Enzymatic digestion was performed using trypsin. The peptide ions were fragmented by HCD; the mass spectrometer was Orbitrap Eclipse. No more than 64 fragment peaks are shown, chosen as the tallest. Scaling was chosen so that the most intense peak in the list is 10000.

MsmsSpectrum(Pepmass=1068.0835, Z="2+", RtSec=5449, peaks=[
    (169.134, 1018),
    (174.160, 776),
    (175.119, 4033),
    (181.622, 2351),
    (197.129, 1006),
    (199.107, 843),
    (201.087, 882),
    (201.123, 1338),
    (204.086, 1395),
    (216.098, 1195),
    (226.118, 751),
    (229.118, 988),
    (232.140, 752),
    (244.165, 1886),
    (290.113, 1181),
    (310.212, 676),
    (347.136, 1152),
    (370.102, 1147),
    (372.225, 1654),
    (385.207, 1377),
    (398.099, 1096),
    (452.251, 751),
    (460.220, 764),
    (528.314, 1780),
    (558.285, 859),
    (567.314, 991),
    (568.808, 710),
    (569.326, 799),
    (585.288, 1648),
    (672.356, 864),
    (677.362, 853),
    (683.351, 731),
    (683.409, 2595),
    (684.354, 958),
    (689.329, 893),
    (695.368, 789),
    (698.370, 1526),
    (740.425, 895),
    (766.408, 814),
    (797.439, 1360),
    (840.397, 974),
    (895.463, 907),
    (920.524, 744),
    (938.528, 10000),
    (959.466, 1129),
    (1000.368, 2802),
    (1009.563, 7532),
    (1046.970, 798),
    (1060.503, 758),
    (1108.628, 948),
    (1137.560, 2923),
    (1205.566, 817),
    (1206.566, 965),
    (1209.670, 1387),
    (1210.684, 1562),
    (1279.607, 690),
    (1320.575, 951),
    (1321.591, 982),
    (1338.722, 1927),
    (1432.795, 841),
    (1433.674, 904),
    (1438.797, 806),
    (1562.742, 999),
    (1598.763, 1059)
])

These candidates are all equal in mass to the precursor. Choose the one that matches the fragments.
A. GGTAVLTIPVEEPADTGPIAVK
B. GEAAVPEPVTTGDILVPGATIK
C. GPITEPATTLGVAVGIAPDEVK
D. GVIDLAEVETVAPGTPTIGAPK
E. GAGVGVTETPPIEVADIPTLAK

GVIDLAEVETVAPGTPTIGAPK, labeled D.

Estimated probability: 98%
Fragment annotation: internal APG = 226.118 | y2 = 244.165 | y4 = 372.225 | b4 = 385.207 | internal PGTPTI = 567.314 | b6 = 569.326 | y7 = 683.409 | b7 = 698.370 | b8 = 797.439 | y10-H2O = 920.524 | y10 = 938.528 | y11 = 1009.563 | y12 = 1108.628 | y13 = 1209.670 | y13 M+1 = 1210.684 | y14 = 1338.722